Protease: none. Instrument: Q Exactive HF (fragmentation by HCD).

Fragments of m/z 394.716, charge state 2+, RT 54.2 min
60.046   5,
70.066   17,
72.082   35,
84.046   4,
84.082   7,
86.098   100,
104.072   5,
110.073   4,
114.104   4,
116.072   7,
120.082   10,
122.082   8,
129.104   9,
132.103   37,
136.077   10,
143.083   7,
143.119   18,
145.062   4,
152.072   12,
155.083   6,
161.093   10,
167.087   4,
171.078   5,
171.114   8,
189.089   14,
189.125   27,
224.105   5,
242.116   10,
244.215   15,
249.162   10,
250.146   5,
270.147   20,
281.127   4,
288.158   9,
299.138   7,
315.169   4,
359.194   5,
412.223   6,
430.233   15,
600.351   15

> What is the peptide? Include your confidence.
STVAPGSGL
How sure: fairly confident
Next best: SISAPGSGI (doubtful)

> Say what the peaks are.
L/I immonium: 86.098
y1: 132.103
V immonium: 72.082
y2: 189.125
b3-H2O: 270.147
P immonium: 70.066
y5: 430.233
b2: 189.089
a2: 161.093
int. PGS: 242.116
b3: 288.158
y2-H2O: 171.114
int. PGSG: 299.138
int. PG: 155.083
y5-H2O: 412.223
a1: 60.046
b2-H2O: 171.078
int. PGS-H2O: 224.105
b4: 359.194
y4-H2O: 315.169
int. GS: 145.062